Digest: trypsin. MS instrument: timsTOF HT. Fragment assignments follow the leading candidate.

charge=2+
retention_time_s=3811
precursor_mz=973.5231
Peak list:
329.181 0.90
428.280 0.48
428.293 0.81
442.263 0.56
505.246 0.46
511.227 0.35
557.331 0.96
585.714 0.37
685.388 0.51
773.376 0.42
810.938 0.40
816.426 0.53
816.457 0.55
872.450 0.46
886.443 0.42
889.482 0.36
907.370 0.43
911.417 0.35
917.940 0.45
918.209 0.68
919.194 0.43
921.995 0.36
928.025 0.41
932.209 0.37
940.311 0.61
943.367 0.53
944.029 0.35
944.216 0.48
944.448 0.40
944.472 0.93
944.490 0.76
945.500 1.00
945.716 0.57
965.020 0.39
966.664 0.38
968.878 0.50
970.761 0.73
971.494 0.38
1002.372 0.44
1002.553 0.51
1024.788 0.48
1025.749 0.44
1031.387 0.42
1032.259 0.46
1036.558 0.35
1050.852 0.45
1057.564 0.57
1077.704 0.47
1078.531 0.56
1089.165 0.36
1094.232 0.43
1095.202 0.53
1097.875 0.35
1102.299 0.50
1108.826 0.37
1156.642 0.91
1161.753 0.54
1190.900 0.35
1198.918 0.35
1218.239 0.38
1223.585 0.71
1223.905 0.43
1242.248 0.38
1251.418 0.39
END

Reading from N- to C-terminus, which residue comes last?
Lysine, i.e. K.

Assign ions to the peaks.
y4 428.293 | y5 557.331 | y7 685.388 | y8 816.426 | y10 944.490 | y11 1057.564 | y12 1156.642 | b3 329.181 | b4 442.263 | b8 889.482 | b9 1002.553 | b7-NH3 773.376 | b8-NH3 872.450 | precursor-NH3++ 965.020

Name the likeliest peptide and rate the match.
NTLINSFVIGAMGAEPALK - 0.99

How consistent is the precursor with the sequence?
Calc. m/z 973.5244, error -1.4 ppm.

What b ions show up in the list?
b3, b4, b8 and b9.